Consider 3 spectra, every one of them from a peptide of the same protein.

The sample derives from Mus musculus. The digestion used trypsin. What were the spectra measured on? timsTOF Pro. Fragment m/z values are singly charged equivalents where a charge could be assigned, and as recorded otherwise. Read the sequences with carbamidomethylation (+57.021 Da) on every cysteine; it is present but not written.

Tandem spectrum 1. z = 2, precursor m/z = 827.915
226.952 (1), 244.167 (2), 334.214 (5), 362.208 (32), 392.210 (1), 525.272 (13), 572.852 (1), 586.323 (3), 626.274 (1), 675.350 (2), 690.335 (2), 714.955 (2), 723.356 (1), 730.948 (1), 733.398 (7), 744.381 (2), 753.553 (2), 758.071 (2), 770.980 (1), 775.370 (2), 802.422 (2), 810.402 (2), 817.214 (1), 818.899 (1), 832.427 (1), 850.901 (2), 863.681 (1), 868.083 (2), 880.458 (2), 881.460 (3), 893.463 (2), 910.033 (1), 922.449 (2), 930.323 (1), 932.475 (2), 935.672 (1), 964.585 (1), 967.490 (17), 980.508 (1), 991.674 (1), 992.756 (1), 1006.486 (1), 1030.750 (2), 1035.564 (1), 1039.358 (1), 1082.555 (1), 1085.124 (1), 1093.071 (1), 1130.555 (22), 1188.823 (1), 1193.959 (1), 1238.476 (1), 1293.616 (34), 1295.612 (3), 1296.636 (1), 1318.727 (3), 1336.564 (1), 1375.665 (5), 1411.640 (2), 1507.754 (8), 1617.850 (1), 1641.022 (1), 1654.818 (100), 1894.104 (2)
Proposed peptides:
1. FK(+86.04)YYSFFDLNPK - 0.90
Ions assigned: {"precursor": 1654.818, "y10": 1293.616, "b2": 362.208, "y9": 1130.555, "y8": 967.490, "b3": 525.272, "y11": 1507.754, "y6": 733.398, "a2": 334.214, "y5": 586.323, "y7": 880.458, "b5": 775.370, "y2": 244.167, "b6": 922.449, "precursor-H2O(2+)": 818.899}

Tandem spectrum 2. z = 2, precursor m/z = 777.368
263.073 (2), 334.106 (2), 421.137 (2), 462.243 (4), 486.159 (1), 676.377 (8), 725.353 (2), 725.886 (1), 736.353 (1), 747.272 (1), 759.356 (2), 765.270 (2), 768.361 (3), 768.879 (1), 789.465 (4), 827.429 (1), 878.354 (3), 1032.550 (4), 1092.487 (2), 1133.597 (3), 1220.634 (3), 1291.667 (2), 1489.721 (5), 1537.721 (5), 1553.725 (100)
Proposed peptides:
1. M(+15.99)DASTGDAIK(+86.04)TWR - 0.90
Ions assigned: {"precursor": 1553.725, "y4": 676.377, "y3": 462.243, "y5": 789.465, "y8": 1032.550, "y9": 1133.597, "precursor-H2O(2+)": 768.361, "y10": 1220.634, "b9": 878.354, "b3": 334.106, "b10": 1092.487, "b8": 765.270, "b2": 263.073, "y11": 1291.667, "b4": 421.137, "b8-H2O": 747.272}

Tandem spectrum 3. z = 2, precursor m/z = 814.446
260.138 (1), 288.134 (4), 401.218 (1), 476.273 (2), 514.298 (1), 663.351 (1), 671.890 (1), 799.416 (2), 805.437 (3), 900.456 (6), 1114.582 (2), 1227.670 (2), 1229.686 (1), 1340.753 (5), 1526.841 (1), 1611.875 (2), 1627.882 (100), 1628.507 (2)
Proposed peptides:
1. TWLLK(+86.04)THWTLDK - 0.90
Ions assigned: {"precursor": 1627.882, "y7": 900.456, "y10": 1340.753, "b2": 288.134, "precursor-H2O(2+)": 805.437, "y8": 1114.582, "y9": 1227.670, "y6": 799.416, "y4": 476.273, "a2": 260.138, "y11": 1526.841, "b3": 401.218, "b4": 514.298}

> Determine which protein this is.
Fermitin family homolog 2 (Fermt2, Q8CIB5).

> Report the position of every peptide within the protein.
TWLLKTHWTLDK (70-81), FKYYSFFDLNPK (274-285), MDASTGDAIKTWR (596-608).

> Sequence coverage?
Residues covered: 37; residues in the protein: 680; coverage: 5%.